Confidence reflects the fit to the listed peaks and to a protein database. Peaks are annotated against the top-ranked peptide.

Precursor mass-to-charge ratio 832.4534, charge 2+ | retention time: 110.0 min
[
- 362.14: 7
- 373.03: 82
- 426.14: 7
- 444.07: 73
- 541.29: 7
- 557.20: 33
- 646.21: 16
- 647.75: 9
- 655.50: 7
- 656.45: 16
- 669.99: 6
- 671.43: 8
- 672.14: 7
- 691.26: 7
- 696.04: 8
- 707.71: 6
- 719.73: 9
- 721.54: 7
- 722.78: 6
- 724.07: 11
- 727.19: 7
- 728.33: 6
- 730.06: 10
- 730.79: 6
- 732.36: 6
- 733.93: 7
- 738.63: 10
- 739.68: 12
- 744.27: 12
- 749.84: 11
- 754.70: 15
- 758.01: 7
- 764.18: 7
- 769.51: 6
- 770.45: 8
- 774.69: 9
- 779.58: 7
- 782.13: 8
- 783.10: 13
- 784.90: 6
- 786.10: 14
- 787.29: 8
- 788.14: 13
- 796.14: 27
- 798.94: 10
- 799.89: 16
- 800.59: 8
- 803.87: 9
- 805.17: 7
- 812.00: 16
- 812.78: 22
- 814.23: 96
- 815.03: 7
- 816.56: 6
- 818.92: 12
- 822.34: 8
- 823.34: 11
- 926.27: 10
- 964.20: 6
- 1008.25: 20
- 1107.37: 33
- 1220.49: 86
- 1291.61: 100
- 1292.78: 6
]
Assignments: b1 at 362.14 | y3 at 373.03 | y4-18 at 426.14 | y4 at 444.07 | y5 at 557.20 | b5 at 744.27 | precursor-18^2 at 823.34 | b7 at 1008.25 | b8 at 1107.37 | b9 at 1220.49 | b10 at 1291.61 | b10 iso1 at 1292.78
Peptide call: [+304.2071]-GDGPIC[+47.9847]LVLAPTR
ID confidence: 0.90
Close rivals: -
Molecular formula: C65[13C]7H123N17[15N]2O23S; Theoretical neutral mass: 1662.8935 Da; Error: -0.8 ppm; Matched intensity: 44%; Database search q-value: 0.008; Precursor neutral mass: 1662.892 Da; Order taken from the database: D2-I5, C6-L7, P11-R13

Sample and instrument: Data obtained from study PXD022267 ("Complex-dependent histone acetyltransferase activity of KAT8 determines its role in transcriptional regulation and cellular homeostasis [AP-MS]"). Taxon: Homo sapiens. Sample details: strain: THP-1; material: cells, anti-FLAG immunoprecipitate; treatment: anti-FLAG pull-down; mixed bait: parental, FLAG-KANSL2, FLAG-KANSL3, FLAG-KAT8. Enzymatic digestion was performed using trypsin. Spectra from Orbitrap Fusion Lumos, fragmentation method CID. Fragment m/z values are accurate only to about 0.5.